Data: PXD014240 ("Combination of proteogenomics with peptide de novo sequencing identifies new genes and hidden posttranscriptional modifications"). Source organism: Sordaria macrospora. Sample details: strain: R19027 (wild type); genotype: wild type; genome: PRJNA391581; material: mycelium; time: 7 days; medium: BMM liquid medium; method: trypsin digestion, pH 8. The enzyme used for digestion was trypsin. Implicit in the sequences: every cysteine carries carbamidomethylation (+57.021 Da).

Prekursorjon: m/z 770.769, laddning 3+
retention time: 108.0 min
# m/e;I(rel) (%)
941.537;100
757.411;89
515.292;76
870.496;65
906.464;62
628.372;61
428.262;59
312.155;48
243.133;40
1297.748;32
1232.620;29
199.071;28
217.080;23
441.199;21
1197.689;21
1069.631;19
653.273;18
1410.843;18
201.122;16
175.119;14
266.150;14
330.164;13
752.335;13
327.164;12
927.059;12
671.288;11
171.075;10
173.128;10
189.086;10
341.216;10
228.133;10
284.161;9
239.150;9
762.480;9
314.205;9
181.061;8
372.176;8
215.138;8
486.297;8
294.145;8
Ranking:
  ESLEETVLLVQKALELSPVGR | 99%
Calculated monoisotopic mass: 2309.2842 Da
Cleavages seen: 11 of 20
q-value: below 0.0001
Measured neutral mass: 2309.285 Da
Annotated peaks: 941.537 y(9); 757.411 y(7); 515.292 y(5); 870.496 y(8); 628.372 y(6); 428.262 y(4); 312.155 b(3)-H2O; 243.133 internal-LE; 199.071 b(2)-H2O; 217.080 b(2); 441.199 b(4)-H2O; 1197.689 y(11); 1069.631 y(10); 201.122 internal-SL; 175.119 y(1); 266.150 internal-SPV-H2O; 330.164 b(3); 671.288 b(6)-H2O; 173.128 internal-SL-CO; 189.086 a(2); 341.216 internal-LVQ; 228.133 internal-VQ; 284.161 internal-SPV; 314.205 internal-TVL; 372.176 internal-LEE; 215.138 internal-LE-CO